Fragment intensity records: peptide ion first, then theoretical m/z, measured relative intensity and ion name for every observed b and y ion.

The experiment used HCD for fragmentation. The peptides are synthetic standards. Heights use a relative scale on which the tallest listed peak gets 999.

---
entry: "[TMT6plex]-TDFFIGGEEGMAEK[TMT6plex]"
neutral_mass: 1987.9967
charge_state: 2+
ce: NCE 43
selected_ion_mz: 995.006
peak_mz: [331.218,376.276,446.245,505.318,576.355,593.313,707.396,740.382,764.417,853.466,893.460,910.487,967.509,1022.503,1079.524,1096.551,1136.546,1225.594,1249.630,1282.615]
h: [110,260,999,110,110,380,30,290,80,80,30,40,30,10,20,30,60,10,20,30]
ann: ["b1","y1","b2","y2","y3","b3","y4","b4","y5","b5","y6","b6","b7","y7","y8","b8","y9","b9","y10","b10"]

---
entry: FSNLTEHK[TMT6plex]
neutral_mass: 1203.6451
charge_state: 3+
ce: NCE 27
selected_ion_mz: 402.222
peak_mz: [235.108,257.171,321.692,349.151,372.216,376.276,428.758,485.780,513.335,529.296,642.377,743.425]
h: [90,170,70,20,230,230,130,390,220,999,120,120]
ann: ["b2","y2^2+","y3^2+","b3","y4^2+","y1","y5^2+","y6^2+","y2","y7^2+","y3","y4"]

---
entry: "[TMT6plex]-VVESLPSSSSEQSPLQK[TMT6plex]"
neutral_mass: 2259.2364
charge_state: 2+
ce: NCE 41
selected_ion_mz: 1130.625
peak_mz: [329.239,376.276,428.307,504.334,557.350,617.418,644.382,714.471,757.466,801.503,854.518,929.562,941.551,1028.583,1058.604,1145.636,1232.668,1319.700,1503.785]
h: [999,470,440,280,779,70,769,460,230,160,10,30,20,10,10,10,10,10,40]
ann: ["b1","y1","b2","y2","b3","y3","b4","y4","b5","y5","b6","y6","b7","b8","y7","y8","y9","y10","y12"]

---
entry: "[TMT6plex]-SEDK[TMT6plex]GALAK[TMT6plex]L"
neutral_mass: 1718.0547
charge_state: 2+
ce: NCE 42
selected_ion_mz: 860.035
peak_mz: [317.202,446.245,488.279,489.360,523.798,560.397,561.272,579.902,615.858,637.416,673.481,744.518,794.487,801.540,918.530,975.551,1046.588,1158.797,1159.672,1230.709,1402.867]
h: [190,250,60,430,140,500,999,599,60,80,230,100,240,310,240,250,420,220,280,190,80]
ann: ["b1","b2","b5^2+","y2","b6^2+","y3","b3","y7^2+","b8^2+","y8^2+","y4","y5","b9^2+","y6","b4","b5","b6","y7","b7","b8","y9"]

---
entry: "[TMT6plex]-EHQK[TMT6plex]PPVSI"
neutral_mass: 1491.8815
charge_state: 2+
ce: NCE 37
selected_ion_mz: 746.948
peak_mz: [110.071,219.134,359.213,415.255,491.298,496.272,512.308,539.824,567.845,588.351,624.330,637.885,681.401,869.566,981.588,997.624,1134.683]
h: [40,20,440,90,769,310,999,480,60,70,270,549,180,160,300,70,90]
ann: ["immonium H","y2","b1","y4","b4^2+","b2","y5","b5^2+","y8^2+","b6^2+","b3","b7^2+","b8^2+","y6","b4","y7","y8"]

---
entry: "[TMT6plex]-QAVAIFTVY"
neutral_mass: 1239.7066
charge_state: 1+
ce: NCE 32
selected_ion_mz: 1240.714
peak_mz: [358.229,429.266,528.334,599.371,712.456,859.524,960.572,1059.640]
h: [180,350,549,999,639,320,220,60]
ann: ["b1","b2","b3","b4","b5","b6","b7","b8"]

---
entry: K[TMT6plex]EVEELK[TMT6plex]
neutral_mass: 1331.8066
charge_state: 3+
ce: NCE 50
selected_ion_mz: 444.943
peak_mz: [376.276,487.308,489.360,586.376,618.402,715.419,747.445]
h: [809,999,230,90,50,30,10]
ann: ["y1","b2","y2","b3","y3","b4","y4"]

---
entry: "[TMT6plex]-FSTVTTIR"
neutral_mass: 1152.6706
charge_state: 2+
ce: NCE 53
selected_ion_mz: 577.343
peak_mz: [175.119,288.203,377.239,389.251,464.271,490.298,565.318,589.367,664.387,690.414,765.434,777.446]
h: [999,130,420,30,500,60,789,50,270,30,70,40]
ann: ["y1","y2","b1","y3","b2","y4","b3","y5","b4","y6","b5","y7"]

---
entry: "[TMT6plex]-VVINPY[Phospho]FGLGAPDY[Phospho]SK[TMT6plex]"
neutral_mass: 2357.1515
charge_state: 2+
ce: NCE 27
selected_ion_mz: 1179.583
peak_mz: [329.239,376.276,428.307,463.308,541.391,655.434,706.337,821.364,852.370,909.391,918.417,989.454,995.516,1015.467,1046.476,1142.585,1159.560,1199.606,1216.581,1312.690,1363.650,1369.712,1440.749,1652.829,1703.732,1817.775,1930.859]
h: [180,100,260,50,480,999,160,10,30,10,370,70,50,10,160,70,40,30,90,80,60,40,140,40,270,90,30]
ann: ["b1","y1","b2","y2","b3","b4","y3","y4","y12^2+","y13^2+","y5","y6","b6","y15^2+","y7","b7","y8","b8","y9","b9","y10","b10","b11","b13","y12","y13","y14"]

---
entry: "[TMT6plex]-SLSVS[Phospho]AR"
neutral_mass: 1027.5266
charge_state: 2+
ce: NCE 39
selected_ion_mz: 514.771
peak_mz: [175.119,246.156,317.202,430.286,517.318,616.387]
h: [999,190,180,160,290,70]
ann: ["y1","y2","b1","b2","b3","b4"]

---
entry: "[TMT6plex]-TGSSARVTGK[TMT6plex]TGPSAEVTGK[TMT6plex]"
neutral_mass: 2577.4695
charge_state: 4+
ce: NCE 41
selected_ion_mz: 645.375
peak_mz: [267.676,331.218,376.276,388.239,395.224,417.250,433.297,475.271,502.300,521.307,523.793,534.345,562.303,582.669,597.352,606.348,633.413,649.362,682.385,702.076,716.067,752.946,762.456,781.457,795.467,833.493,845.991,873.499,909.018,920.525,973.539,1009.094,1017.578,1046.579,1074.599,1124.637,1175.647]
h: [30,90,340,40,140,60,569,50,30,90,20,999,90,180,160,120,350,789,140,30,40,40,190,60,90,110,50,120,70,60,270,40,80,60,100,90,40]
ann: ["y3^2+","b1","y1","b2","b6^2+","y6^2+","y2","b3","b11^3+","b12^3+","b9^2+","y3","b4","b14^3+","y14^3+","b15^3+","y4","b16^3+","b17^3+","y17^3+","b18^3+","b11^2+","y5","b12^2+","y12^2+","y6","y13^2+","b14^2+","b15^2+","y7","b16^2+","y16^2+","y8","b9","y9","y19^2+","y10"]

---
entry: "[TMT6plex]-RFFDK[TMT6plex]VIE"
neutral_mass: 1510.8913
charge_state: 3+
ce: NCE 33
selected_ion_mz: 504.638
peak_mz: [148.060,193.639,261.145,267.173,340.708,386.271,398.221,576.850,626.384,680.408,682.926,717.471,795.435,832.498,979.566]
h: [166,83,208,55,42,28,999,139,333,55,55,347,83,69,28]
ann: ["y1","b1^2+","y2","b2^2+","b3^2+","b1","b4^2+","b5^2+","b6^2+","b3","b7^2+","y4","b4","y5","y6"]

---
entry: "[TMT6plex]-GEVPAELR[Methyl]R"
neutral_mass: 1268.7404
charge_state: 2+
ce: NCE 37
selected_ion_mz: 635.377
peak_mz: [175.119,287.192,345.236,378.230,416.234,427.764,458.320,515.303,548.322,612.355,683.393,755.452,812.435,854.521,925.519,1095.636]
h: [999,80,20,20,539,30,130,529,180,60,150,120,490,50,140,160]
ann: ["y1","b1","y2","y6^2+","b2","y7^2+","y3","b3","b8^2+","b4","b5","y6","b6","y7","b7","b8"]